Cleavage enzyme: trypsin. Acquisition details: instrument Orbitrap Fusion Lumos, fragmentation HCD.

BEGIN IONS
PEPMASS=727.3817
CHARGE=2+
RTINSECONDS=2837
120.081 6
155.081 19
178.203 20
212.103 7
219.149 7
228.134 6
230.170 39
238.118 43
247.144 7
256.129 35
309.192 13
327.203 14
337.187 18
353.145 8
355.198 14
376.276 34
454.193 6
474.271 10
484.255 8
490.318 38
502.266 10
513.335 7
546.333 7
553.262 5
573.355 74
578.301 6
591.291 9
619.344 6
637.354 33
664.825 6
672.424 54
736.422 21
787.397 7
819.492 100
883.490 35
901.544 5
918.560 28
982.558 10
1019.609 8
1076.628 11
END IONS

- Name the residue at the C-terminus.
  Lysine (K)

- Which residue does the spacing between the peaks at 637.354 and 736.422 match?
  Gap 99.068: valine (V), residue mass 99.068.

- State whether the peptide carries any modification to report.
  Yes, the following: oxidation on M9 and a TMT 6/10/11-plex tag on K11.

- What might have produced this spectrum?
  TDPGTVFVM(ox)NK(tmt) (prob. 0.99)

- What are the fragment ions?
  819.492 y5-64; 573.355 y3-64; 672.424 y4-64; 238.118 internal PGT-18; 230.170 intact tag; 490.318 y2; 883.490 y5; 256.129 internal PGT; 376.276 y1; 637.354 y3; 918.560 y6-64; 736.422 y4; 355.198 internal PGTV; 1076.628 y8-64; 982.558 y6; 502.266 internal PGTVF; 353.145 b4-18; 1019.609 y7-64; 619.344 y9^2; 120.081 imm F; 454.193 b5-18; 553.262 b6-18

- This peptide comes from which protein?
  Large ribosomal subunit protein mL39 (Mrpl39, Q9JKF7), residues 70 to 80.

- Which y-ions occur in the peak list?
  y1, y2, y3, y4, y5, y6 and y9.